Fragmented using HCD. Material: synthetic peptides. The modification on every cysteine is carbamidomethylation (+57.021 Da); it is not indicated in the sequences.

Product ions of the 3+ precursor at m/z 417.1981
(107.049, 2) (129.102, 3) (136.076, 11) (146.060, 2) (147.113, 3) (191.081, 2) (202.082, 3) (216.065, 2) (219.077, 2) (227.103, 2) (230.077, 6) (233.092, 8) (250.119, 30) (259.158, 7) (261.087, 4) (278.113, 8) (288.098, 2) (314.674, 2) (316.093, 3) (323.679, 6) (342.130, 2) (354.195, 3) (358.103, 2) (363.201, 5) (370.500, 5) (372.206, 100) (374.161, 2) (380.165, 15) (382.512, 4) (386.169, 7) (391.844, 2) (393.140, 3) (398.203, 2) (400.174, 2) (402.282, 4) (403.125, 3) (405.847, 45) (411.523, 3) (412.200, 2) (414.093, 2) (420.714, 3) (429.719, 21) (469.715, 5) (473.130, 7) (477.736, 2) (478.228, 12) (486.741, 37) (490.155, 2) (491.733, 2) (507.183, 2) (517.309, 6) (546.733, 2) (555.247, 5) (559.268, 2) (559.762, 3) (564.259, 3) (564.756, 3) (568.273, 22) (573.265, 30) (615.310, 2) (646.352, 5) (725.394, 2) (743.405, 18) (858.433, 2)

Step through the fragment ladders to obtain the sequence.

Precursor m/z 417.1981, charge 3+, neutral mass 1248.572 Da.

The y ions, taken from the C-terminus, build up from water plus a proton (19.018):
y1 147.113: +128.095 = K
y3 402.282: +255.169 = a gap that could be R + V
y4 517.309: +115.027 = D
y5 646.352: +129.043 = E
y6 743.405: +97.053 = P
y7 858.433: +115.028 = D
From: last y ion; to: whole peptide (MH+); difference: 391.15 = an unassigned stretch

Here is the b series, read from the N-terminus and starting from a proton (1.007):
b2 278.113: +277.106 = a gap that could be N + Y
b4 507.183: +229.070 = a gap that could be D + N

b 278.113 plus y 858.433 differs from the neutral mass plus two protons by 114.04 = N

These steps get as far as [277.106]NDPED[255.169]K, leaving the gaps open.

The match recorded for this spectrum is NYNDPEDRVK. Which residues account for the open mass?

NY weighs 277.106, for the gap of 277.106.
RV weighs 255.170, for the gap of 255.169.
The whole peptide comes to 1248.573 Da, against 1248.572 measured.

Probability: 99%
Ions assigned: {"372.206": "y6^2+", "486.741": "y8^2+", "250.119": "a2", "568.273": "y9^2+", "429.719": "y7^2+", "743.405": "y6", "478.228": "y8-17^2+", "136.076": "imm. Y", "278.113": "b2", "259.158": "y4^2+", "517.309": "y4", "323.679": "y5^2+", "230.077": "int(ND)", "363.201": "y6-18^2+", "646.352": "y5", "261.087": "b2-17", "402.282": "y3", "393.140": "int(YND)", "202.082": "int(ND-28)", "559.762": "y9-17^2+", "411.523": "parent-17^3+", "420.714": "y7-18^2+", "147.113": "y1", "129.102": "y1-18", "507.183": "b4", "314.674": "y5-18^2+", "725.394": "y6-18", "858.433": "y7", "227.103": "int(PE)", "490.155": "b4-17", "559.268": "y9-18^2+", "477.736": "y8-18^2+", "342.130": "int(DPE)"}